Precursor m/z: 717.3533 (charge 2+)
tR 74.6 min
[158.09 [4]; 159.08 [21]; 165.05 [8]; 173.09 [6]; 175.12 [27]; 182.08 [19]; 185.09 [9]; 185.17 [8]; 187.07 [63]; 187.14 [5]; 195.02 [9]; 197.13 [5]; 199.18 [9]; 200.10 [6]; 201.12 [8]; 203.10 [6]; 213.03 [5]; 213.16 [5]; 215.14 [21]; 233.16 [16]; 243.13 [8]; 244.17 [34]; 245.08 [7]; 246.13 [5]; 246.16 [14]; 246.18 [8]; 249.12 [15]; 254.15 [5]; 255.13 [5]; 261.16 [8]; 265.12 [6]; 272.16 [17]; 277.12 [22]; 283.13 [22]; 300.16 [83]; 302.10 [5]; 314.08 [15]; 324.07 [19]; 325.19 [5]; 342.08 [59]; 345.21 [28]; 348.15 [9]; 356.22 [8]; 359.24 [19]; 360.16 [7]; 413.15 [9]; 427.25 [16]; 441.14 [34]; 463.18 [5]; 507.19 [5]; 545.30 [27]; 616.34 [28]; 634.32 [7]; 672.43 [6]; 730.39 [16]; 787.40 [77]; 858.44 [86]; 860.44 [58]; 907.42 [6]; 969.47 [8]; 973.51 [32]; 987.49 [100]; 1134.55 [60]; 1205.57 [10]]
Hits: {"DALFEAGNAGEIAR": 0.99}
Monoisotopic mass: 1432.6947 Da | Explained intensity: 58% | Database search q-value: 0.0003 | Measured neutral mass: 1432.692 Da | Residues whose order the peaks leave open: D1-A2, G10-E11
What each peak is: 987.49: y10, 858.44: y9, 300.16: b3, 787.40: y8, 187.07: b2, 1134.55: y11, 616.34: y6, 545.30: y5, 175.12: y1, 277.12: internal FE, 215.14: internal EI-CO, 159.08: a2, 359.24: y3, 272.16: a3, 233.16: internal LF-CO, 730.39: y7, 249.12: internal FE-CO, 246.16: y2, 348.15: internal FEA, 243.13: internal EI, 261.16: internal LF, 969.47: y10-H2O, 158.09: y1-NH3

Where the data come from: Sample conditions: organism: Thalassiosira pseudonana; strain: CCMP1335; material: whole cells; treatment: cobalt added (no zinc); time: log phase; medium: EDTA-buffered trace metal seawater medium. Proteins were cut into peptides with trypsin. Measured on Q Exactive.